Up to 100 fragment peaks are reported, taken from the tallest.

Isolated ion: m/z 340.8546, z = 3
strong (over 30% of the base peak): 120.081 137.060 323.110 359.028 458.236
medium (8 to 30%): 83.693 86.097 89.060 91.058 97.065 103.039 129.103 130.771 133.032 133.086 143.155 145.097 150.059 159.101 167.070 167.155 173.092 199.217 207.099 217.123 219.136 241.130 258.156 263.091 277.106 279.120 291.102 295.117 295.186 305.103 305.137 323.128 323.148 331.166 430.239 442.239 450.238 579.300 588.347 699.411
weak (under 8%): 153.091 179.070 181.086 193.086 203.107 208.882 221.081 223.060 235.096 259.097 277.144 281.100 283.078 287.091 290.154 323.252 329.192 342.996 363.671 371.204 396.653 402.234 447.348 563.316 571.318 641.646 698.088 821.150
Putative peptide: TRAELKTAM
Certainty: 0.90
PTMs: none; Chemical formula: C42H77N13O14S; Calculated monoisotopic mass: 1019.5434 Da; Matched intensity: 14%; Backbone bonds with an ion: 6 of 8; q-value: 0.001; Measured neutral mass: 1019.542 Da; Order taken from the database: T1-R2, T7-A8
Annotated peaks: [(458.236, "b4"), (86.097, "L/I immonium"), (150.059, "y1"), (699.411, "b6"), (258.156, "b2"), (241.130, "b2-NH3"), (450.238, "y4"), (430.239, "a4"), (329.192, "b3"), (571.318, "b5"), (563.316, "y5")]

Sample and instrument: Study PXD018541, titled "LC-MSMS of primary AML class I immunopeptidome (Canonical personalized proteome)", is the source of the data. Sampled organism(s): Homo sapiens. Recorded for this sample: material: leukemic blasts; clinical group: acute myeloid leukemia; extract: MHC class I peptides. Digestion: none; peptides measured without protease treatment. Mass spectrometer: Q Exactive HF.